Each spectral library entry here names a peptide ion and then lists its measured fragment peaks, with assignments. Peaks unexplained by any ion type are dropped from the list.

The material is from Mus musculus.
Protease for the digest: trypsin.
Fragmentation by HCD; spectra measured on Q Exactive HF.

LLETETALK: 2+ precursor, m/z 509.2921
129.102 = 780 y1-H2O+;
130.086 = 391 y1-NH3+;
147.112 = 608 y1+;
199.180 = 999 a2+;
227.175 = 244 b2+;
260.196 = 210 y2+;
331.232 = 126 y3+;
432.282 = 177 y4+;
662.369 = 271 y6+;
773.404 = 181 y7-H2O+;
791.412 = 586 y7+;
904.495 = 256 y8+
Match probability: 0.99